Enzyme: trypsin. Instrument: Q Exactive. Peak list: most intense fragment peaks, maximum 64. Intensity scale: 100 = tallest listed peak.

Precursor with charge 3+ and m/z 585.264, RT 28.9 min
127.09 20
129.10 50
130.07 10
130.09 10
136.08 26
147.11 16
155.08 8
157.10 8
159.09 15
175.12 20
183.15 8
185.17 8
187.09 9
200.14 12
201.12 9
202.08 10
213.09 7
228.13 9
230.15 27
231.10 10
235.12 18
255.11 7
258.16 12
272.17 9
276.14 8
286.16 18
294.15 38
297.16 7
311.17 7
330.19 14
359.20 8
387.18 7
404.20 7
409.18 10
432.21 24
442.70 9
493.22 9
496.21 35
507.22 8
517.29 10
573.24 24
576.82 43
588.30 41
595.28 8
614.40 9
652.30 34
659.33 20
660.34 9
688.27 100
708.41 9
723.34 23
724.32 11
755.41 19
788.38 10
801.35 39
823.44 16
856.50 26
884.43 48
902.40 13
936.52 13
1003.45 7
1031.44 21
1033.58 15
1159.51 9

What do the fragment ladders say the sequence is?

Precursor (3+) at m/z 585.264: neutral mass 1752.770 Da.

The y-ion series, read from the C-terminus, with a start of 19.018 (water plus a proton):
y1 147.11: +128.09 = K
y2 294.15: +147.04 = M(+15.99)
y3 409.18: +115.03 = D
y4 496.21: +87.03 = S
y5 595.28: +99.07 = V
y6 652.30: +57.02 = G
y7 723.34: +71.04 = A
The whole peptide (MH+) lies 1030.44 above the last y ion, matching a stretch that the mass alone does not identify

From the N-terminus, the b series, with one proton (1.007) as its origin:
b? 573.24: +572.23 = a stretch that the mass alone does not identify
b? 688.27: +115.03 = D
b? 801.35: +113.08 = L/I
b? 902.40: +101.05 = T
b? 1031.44: +129.04 = E
b? 1159.51: +128.07 = perhaps Q, or A + G (order unknown)

These steps get as far as {572.23}DLTEAGVSDM[+15.9949]K, leaving the gaps open. Any L could be I.

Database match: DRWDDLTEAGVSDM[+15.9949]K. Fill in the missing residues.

DRWD accounts for the 572.23 gap (calc. 572.234).
Whole peptide: calculated 1752.762 Da, measured 1752.770.

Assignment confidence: confident, 99%
Fragment ions:
ion	m/z
y(1)-H2O	129.10
y(1)-NH3	130.09
y(1)	147.11
immonium W	159.09
AGV internal	228.13
y(2)-CH4SO	230.15
b(2)-NH3	255.11
y(2)-H2O	276.14
y(2)	294.15
y(3)	409.18
y(4)-CH4SO	432.21
b(7)-H2O++	442.70
y(4)	496.21
b(8)-H2O++	507.22
b(4)	573.24
y(6)-CH4SO	588.30
y(5)	595.28
y(6)	652.30
b(5)	688.27
y(7)	723.34
y(8)-CH4SO	788.38
b(6)	801.35
b(7)	902.40
a(8)	1003.45
b(8)	1031.44
b(10)	1159.51